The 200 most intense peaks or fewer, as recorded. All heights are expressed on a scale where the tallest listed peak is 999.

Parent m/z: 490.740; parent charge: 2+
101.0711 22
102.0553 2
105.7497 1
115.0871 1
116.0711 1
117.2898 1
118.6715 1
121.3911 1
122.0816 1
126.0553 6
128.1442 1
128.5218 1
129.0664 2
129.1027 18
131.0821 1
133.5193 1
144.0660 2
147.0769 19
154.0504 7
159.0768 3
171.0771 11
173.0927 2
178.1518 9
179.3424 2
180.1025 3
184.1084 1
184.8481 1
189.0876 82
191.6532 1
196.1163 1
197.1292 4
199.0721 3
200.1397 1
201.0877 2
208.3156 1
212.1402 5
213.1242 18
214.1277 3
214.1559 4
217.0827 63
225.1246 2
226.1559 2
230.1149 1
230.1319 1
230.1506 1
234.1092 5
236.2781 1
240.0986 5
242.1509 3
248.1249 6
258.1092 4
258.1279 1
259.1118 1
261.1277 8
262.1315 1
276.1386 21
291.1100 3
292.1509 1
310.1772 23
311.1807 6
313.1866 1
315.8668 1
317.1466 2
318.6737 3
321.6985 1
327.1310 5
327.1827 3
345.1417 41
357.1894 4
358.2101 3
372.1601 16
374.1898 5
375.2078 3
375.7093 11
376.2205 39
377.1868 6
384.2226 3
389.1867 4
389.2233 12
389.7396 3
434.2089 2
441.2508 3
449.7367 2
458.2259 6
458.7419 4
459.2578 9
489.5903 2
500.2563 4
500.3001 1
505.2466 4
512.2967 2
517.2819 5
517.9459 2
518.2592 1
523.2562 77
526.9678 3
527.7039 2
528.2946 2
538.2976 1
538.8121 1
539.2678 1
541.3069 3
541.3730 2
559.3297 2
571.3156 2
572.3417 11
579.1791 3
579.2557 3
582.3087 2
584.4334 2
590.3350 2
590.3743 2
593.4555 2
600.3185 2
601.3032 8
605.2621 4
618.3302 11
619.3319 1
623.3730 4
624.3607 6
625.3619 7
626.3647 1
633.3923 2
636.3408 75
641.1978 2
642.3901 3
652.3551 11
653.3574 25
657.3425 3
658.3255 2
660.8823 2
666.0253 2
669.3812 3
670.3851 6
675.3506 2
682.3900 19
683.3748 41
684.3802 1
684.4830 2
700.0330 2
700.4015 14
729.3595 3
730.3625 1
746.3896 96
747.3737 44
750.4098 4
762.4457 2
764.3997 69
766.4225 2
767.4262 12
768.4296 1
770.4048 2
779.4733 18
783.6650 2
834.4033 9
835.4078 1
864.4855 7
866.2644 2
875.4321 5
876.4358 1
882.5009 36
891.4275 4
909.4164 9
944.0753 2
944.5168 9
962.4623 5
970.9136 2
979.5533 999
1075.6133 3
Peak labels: y(2) +GA = 147.0769 | y(3) +T = 248.1249 | y(4) +K = 376.2205 | y(5) +M[Oxidation] = 523.2562 | y(6) +I = 636.3408 | y(6)^2+ = 318.6737 | y(7) +Q = 764.3997 | b(2) +SE = 217.0827 | b(3) +Q = 345.1417 | b(4) +I = 458.2259 | b(5) +M[Oxidation] = 605.2621 | b(7) +KT = 834.4033 | b(8) +G = 891.4275 | y(2)-H2O = 129.0664 | y(3)-H2O = 230.1149 | y(4)-H2O = 358.2101 | y(4)-NH3^2+ = 180.1025 | y(5)-CH4SO = 459.2578 | y(5)-H2O = 505.2466 | y(6)-CH4SO = 572.3417 | y(6)-H2O = 618.3302 | y(7)-CH4SO = 700.4015 | y(7)-H2O = 746.3896 | y(7)-NH3 = 747.3737 | y(7)-NH3^2+ = 374.1898 | y(8)-H2O = 875.4321 | b(2)-H2O = 199.0721 | b(3)-H2O = 327.1310 | b(7)-CH4SO = 770.4048 | a(2) = 189.0876 | a(3) = 317.1466 | precursor-CH4SO^2+ = 458.7419 | internal-M[Oxidation]KT = 377.1868 | internal-QIM[Oxidation] = 389.1867 | internal-IM[Oxidation]K = 389.2233 | internal-M[Oxidation]KTG = 434.2089 | internal-QIM[Oxidation]K = 517.2819 | Imm-Q = 101.0711 | Imm-E = 102.0553 | y(6)-H2O isotope = 619.3319 | b(7) isotope = 835.4078 | y(8)-H2O isotope = 876.4358
Best hit: SEQIM[Oxidation]KTGA, secure, 99%
Modified residues: oxidation on M5; Monoisotopic mass: 979.4644 Da; Cleavages seen: 7 of 8; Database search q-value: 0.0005; From protein: Apoptosis regulator BAX (BAX, Q07812); Measured neutral mass: 979.465 Da; Residues the ladder does not order: S1-E2

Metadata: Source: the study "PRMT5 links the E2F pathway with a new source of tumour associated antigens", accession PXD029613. Material from Homo sapiens was analysed. Sample conditions: strain: HCT116; material: colon cancer cells. No protease was used to prepare these peptides. Spectra were acquired on Orbitrap Fusion Lumos.